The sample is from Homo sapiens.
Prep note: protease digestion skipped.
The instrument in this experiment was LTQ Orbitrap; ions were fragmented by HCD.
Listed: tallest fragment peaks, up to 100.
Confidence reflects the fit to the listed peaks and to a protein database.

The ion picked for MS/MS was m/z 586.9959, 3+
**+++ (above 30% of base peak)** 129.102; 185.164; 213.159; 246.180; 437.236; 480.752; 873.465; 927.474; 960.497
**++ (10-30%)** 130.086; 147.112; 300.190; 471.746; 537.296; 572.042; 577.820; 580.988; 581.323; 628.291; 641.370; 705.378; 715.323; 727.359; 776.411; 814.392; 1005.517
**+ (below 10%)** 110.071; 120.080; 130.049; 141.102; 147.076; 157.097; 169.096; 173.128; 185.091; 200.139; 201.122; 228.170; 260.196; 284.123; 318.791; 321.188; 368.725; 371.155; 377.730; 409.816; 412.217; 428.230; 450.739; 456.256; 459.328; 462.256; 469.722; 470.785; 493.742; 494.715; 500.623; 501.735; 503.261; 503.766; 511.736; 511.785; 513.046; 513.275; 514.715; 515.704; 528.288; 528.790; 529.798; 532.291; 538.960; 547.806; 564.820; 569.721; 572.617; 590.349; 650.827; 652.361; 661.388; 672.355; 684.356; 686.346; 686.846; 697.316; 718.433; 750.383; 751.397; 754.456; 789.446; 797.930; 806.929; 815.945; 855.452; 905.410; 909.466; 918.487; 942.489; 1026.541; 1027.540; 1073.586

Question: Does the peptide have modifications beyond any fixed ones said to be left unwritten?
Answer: No modifications to list.

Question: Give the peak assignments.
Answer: y(1) (147.112), y(2) (260.196), y(4) (459.328), y(6) (661.388), y(7) (789.446), y(8) (918.487), y(9) (1005.517), y(9)++ (503.261), y(12)++ (652.361), b(4) (456.256), b(5) (513.275), b(6) (641.370), b(6)++ (321.188), b(7) (754.456), b(7)++ (377.730), b(12)++ (650.827), b(13)++ (686.346), b(14)++ (750.383), b(15)++ (806.929), y(1)-H2O (129.102), y(1)-NH3 (130.086), y(8)-H2O++ (450.739), b(7)-H2O++ (368.725), b(15)-H2O++ (797.930), parent-H2O+++ (580.988), parent-NH3+++ (581.323), y(9)++ iso1 (503.766), b(13)++ iso1 (686.846)

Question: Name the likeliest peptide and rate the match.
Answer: IRADGKISEQSDAKLK
Conf.: 99%
Could also be: none

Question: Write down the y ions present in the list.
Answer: y1, y2, y4, y6, y7, y8, y9 and y12.

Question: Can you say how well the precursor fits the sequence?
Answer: With a calculated m/z of 586.9951, the error comes to +1.3 ppm.

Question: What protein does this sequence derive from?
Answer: ATP synthase F(1) complex subunit alpha, mitochondrial (ATP5F1A, P25705), residues 526 to 541.

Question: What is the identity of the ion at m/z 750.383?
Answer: You are looking at b(14)++ at m/z 750.383, which corresponds to the first 14 residues (IRADGKISEQSDAK), charge 2+.